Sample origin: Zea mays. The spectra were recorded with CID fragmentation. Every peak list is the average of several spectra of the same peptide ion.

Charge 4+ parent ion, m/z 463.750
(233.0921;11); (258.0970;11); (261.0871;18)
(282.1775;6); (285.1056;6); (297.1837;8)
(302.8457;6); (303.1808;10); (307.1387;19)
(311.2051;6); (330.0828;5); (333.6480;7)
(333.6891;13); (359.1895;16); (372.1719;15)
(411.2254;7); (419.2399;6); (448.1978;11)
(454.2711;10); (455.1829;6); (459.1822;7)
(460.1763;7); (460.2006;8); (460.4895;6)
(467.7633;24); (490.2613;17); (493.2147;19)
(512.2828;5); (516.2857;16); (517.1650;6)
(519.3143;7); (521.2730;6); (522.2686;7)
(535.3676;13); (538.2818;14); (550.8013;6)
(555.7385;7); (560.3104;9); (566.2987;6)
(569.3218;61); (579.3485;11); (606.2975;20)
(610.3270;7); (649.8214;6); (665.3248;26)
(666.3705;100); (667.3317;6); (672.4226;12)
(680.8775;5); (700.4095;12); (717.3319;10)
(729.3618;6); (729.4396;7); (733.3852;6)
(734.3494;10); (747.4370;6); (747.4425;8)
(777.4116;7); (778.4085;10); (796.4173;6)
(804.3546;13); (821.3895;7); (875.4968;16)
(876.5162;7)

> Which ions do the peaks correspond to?
y2 +C[Carbamidomethyl]K: 307.1387
y3 +W: 493.2147
y4 +L: 606.2975
y5 +Q: 734.3494
y6 +S: 821.3895
b3 +PHH: 372.1719
b7++: 411.2254
b8++ +I: 467.7633
b9++ +P: 516.2857
y5-NH3: 717.3319
y6-NH3: 804.3546
b10-H2O++: 550.8013
internal-LWC[Carbamidomethyl]: 460.2006

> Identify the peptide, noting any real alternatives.
PHHPVRPIPSQLWC[Carbamidomethyl]K
Probability correct: 99%
Close rivals: none found